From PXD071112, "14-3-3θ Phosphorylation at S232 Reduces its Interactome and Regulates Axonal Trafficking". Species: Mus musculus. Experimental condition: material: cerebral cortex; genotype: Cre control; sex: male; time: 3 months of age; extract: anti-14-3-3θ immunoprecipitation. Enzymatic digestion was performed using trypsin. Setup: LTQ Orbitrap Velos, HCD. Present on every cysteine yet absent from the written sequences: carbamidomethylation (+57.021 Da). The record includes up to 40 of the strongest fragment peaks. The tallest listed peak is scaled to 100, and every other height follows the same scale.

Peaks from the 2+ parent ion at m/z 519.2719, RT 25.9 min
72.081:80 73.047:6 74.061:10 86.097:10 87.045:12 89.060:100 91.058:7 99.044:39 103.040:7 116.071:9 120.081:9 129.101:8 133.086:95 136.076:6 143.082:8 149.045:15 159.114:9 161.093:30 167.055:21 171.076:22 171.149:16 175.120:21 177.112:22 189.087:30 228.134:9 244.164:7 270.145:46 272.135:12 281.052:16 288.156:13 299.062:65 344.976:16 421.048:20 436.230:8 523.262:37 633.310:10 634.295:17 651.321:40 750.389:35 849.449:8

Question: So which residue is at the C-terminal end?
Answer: Arginine, i.e. R.

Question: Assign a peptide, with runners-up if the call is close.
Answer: TSVVQSFNR [confident]

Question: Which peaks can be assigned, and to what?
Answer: 72.081: imm V, 270.145: b3-H2O+, 651.321: y5+, 523.262: y4+, 750.389: y6+, 189.087: b2+, 161.093: a2+, 171.076: b2-H2O+, 175.120: y1+, 634.295: y5-NH3+, 288.156: b3+, 272.135: y2-NH3+, 74.061: a1+, 633.310: y5-H2O+, 120.081: imm F, 228.134: VQ internal, 436.230: y3+

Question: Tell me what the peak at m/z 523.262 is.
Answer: m/z 523.262 = y4+; the last 4 residues (SFNR), charge 1+.